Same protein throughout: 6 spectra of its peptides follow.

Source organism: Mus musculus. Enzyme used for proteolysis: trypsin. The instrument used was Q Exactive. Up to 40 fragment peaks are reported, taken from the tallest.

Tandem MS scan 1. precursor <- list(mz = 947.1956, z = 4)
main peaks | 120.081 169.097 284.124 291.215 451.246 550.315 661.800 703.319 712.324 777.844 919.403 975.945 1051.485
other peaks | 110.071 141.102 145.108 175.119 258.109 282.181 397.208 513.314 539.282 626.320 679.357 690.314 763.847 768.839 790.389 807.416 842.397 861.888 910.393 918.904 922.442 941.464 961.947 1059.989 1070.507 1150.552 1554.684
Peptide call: (itraq4)-AHC(cam)LSEVEHDTMPADLPAIAADFVEDQEVC(cam)K(itraq4) (99%)
Peak identities:
ion	m/z
Imm-H	110.071
Imm-F	120.081
internal-PA-CO	141.102
tag ion	145.108
internal-PA	169.097
internal-QE	258.109
internal-LPA	282.181
internal-PAD	284.124
y(1)	291.215
internal-PADL	397.208
y(2)	451.246
internal-PAIAAD	539.282
y(3)	550.315
b(4)	626.320
b(10)^2+	661.800
y(4)	679.357
b(11)-H2O^2+	703.319
b(11)^2+	712.324
b(12)-H2O^2+	768.839
b(12)^2+	777.844
y(5)-NH3	790.389
y(5)	807.416
b(6)	842.397
b(14)^2+	861.888
b(15)-H2O^2+	910.393
b(15)^2+	919.403
y(6)	922.442
b(7)	941.464
b(16)^2+	975.945
y(7)	1051.485
b(18)^2+	1059.989
b(8)	1070.507
y(8)	1150.552
b(12)	1554.684

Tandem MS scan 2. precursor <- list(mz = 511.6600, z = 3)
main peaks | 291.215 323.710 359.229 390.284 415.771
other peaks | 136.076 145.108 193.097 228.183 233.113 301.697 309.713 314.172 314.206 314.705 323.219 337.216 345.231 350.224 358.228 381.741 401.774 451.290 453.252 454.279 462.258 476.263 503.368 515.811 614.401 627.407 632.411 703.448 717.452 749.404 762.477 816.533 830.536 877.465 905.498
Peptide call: (itraq4)-K(itraq4)QTALAELVK(itraq4) (99%)
Peak identities:
ion	m/z
tag ion	145.108
y(1)	291.215
internal-LAE	314.172
b(3)-H2O^2+	314.705
b(3)^2+	323.710
b(4)-H2O^2+	350.224
b(4)^2+	359.229
y(2)	390.284
b(5)^2+	415.771
b(6)^2+	451.290
y(3)	503.368
b(7)^2+	515.811
y(4)-H2O	614.401
y(4)	632.411
y(5)	703.448
b(4)	717.452
y(6)	816.533
b(5)	830.536

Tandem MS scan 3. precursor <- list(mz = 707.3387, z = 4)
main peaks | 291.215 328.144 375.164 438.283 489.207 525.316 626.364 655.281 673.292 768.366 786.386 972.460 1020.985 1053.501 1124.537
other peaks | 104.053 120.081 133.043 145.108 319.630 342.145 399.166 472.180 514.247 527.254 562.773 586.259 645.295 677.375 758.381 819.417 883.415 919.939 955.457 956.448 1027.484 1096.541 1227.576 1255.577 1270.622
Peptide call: (itraq4)-DDNPSLPPFERPEAEAMC(cam)TSFK(itraq4) (99%)
Peak identities:
ion	m/z
Imm-M	104.053
Imm-F	120.081
Imm-C(cam)	133.043
tag ion	145.108
y(1)	291.215
b(2)	375.164
y(2)	438.283
b(3)-NH3	472.180
b(3)	489.207
y(3)	525.316
b(4)	586.259
y(4)	626.364
a(5)	645.295
b(5)-H2O	655.281
b(5)	673.292
b(6)-H2O	768.366
b(15)^2+	919.939
b(16)^2+	955.457
y(15)^2+	972.460
b(17)^2+	1020.985

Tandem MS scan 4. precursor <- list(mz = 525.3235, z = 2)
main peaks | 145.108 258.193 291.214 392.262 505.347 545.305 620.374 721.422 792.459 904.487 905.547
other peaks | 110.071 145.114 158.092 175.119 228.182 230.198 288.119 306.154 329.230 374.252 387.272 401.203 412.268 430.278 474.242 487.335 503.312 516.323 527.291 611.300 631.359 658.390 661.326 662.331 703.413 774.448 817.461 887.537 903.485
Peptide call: (itraq4)-LATDLTK(itraq4) (99%)
Peak identities:
ion	m/z
tag ion	145.108
a(1)	230.198
b(1)	258.193
internal-ATD	288.119
y(1)	291.214
b(2)	329.230
y(2)-H2O	374.252
y(2)	392.262
internal-ATDL	401.203
b(3)-H2O	412.268
b(3)	430.278
y(3)-H2O	487.335
y(3)	505.347
precursor-H2O^2+	516.323
b(4)-H2O	527.291
b(4)	545.305
y(4)	620.374
b(5)	658.390
y(5)-H2O	703.413
y(5)	721.422
y(6)-H2O	774.448
y(6)	792.459

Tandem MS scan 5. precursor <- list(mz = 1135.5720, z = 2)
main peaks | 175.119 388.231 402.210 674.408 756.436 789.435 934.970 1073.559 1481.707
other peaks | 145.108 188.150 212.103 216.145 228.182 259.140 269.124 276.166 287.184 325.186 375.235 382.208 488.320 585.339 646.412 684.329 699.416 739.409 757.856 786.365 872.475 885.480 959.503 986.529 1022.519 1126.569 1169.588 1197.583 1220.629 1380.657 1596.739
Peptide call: (itraq4)-AADK(itraq4)DTC(cam)FSTEGPNLVTR (99%)
Peak identities:
ion	m/z
tag ion	145.108
y(1)	175.119
a(1)	188.150
internal-PN	212.103
b(1)	216.145
y(2)-NH3	259.140
internal-GPN	269.124
y(2)	276.166
b(2)	287.184
internal-PNL	325.186
y(3)	375.235
internal-GPNL	382.208
internal-DK(itraq4)	388.231
b(3)	402.210
y(4)	488.320
y(5)-NH3	585.339
a(4)	646.412
b(4)	674.408
b(10)-H2O^2+	684.329
y(6)	699.416
y(7)-NH3	739.409
y(7)	756.436
b(11)^2+	757.856
b(12)^2+	786.365
b(5)	789.435
b(6)-H2O	872.475
y(8)	885.480
y(15)^2+	934.970
y(9)	986.529
y(10)	1073.559
precursor-H2O^2+	1126.569
a(8)	1169.588
b(8)	1197.583
y(11)	1220.629
y(12)	1380.657
y(13)	1481.707
y(14)	1596.739

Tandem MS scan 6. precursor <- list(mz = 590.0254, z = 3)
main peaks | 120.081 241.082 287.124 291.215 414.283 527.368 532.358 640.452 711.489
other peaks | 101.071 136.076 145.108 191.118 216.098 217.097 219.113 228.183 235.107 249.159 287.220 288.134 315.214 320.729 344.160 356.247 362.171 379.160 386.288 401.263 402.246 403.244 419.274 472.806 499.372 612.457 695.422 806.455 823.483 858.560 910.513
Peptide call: (itraq4)-GLVLIAFSQYLQK(itraq4) (99%)
Peak identities:
ion	m/z
Imm-Q	101.071
Imm-F	120.081
Imm-Y	136.076
tag ion	145.108
internal-AF-CO	191.118
internal-SQ	216.098
internal-FS-H2O	217.097
internal-AF	219.113
internal-FS	235.107
a(2)	287.220
y(1)	291.215
b(2)	315.214
internal-SQY	379.160
a(3)	386.288
y(2)-H2O	401.263
y(2)-NH3	402.246
b(3)	414.283
y(2)	419.274
a(4)	499.372
b(4)	527.368
y(3)	532.358
a(5)	612.457
b(5)	640.452
y(4)	695.422
b(6)	711.489
y(5)-NH3	806.455
y(5)	823.483
b(7)	858.560
y(6)	910.513

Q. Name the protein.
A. Albumin (Alb, P07724).

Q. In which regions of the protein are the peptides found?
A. GLVLIAFSQYLQK (45-57), DDNPSLPPFERPEAEAMCTSFK (131-152), LATDLTK (258-264), AHCLSEVEHDTMPADLPAIAADFVEDQEVCK (311-341), KQTALAELVK (549-558), AADKDTCFSTEGPNLVTR (585-602).

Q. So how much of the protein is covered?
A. 17% of the protein: 101 of 608 residues.